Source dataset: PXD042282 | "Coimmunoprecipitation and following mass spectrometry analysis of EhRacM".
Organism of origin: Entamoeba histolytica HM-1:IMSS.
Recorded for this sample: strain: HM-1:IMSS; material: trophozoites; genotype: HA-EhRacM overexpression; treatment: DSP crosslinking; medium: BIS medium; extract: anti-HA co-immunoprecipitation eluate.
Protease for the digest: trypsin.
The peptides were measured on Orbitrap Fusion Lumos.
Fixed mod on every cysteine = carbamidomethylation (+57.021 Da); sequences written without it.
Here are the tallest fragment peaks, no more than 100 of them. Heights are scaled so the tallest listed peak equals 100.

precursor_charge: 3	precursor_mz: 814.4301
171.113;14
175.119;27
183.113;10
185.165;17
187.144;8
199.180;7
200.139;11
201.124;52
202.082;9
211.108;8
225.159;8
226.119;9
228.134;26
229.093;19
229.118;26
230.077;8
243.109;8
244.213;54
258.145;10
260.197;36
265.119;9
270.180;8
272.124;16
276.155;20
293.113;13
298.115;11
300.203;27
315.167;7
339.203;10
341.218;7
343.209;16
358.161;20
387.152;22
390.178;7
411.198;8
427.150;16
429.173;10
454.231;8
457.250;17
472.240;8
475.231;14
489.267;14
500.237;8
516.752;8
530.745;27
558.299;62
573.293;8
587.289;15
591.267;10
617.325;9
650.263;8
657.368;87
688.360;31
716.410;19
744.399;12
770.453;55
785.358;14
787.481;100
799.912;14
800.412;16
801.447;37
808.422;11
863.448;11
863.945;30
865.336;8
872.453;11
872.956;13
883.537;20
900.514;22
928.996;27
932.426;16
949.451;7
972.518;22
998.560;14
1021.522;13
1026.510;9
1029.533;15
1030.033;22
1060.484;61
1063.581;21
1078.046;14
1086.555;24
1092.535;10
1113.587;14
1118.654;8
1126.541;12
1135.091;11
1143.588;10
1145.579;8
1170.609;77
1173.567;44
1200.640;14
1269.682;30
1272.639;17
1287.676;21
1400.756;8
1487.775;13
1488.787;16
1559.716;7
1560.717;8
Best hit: GVINNSLQQSLSHYVLAQNDLK (0.99)
Modifications: none; Elemental formula: C106H173N31O35; Theoretical neutral mass: 2440.2710 Da; Backbone bonds with an ion: 17 of 21; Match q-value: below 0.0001; Neutral mass: 2440.268 Da; Order taken from the database: G1-I3, N19-D20, L21-K22
Fragment assignments: y2+ 260.197 | b3+ 270.180 | internal-NSL 315.167 | internal-AQND 429.173 | y4-NH3+ 472.240 | y4+ 489.267 | y5+ 617.325 | y6+ 688.360 | y13++ 744.399 | y14-NH3++ 799.912 | y14-NH3++ iso1 800.412 | y7+ 801.447 | y14++ 808.422 | y15-H2O++ 863.448 | y15-NH3++ 863.945 | y15++ 872.453 | y15++ iso1 872.956 | y8+ 900.514 | y16++ 928.996 | y17++ 972.518 | y18++ 1029.533 | y18++ iso1 1030.033 | y9+ 1063.581 | y19-NH3++ 1078.046 | y19++ 1086.555 | y10+ 1200.640 | y11+ 1287.676 | y12+ 1400.756 | y13+ 1487.775 | y13+ iso1 1488.787
Probable second peptide in the scan: FTVEHGNFQIVGDDLLVTNPAR [z=3] - y1+ 175.119 | y3+ 343.209 | y4+ 457.250 | y5+ 558.299 | y6+ 657.368 | y7+ 770.453 | b7+ 785.358 | y8+ 883.537 | b8+ 932.426 | y9+ 998.560 | b9+ 1060.484 | y10+ 1113.587 | y11+ 1170.609 | b10+ 1173.567 | y12+ 1269.682 | b11+ 1272.639 | b14+ 1559.716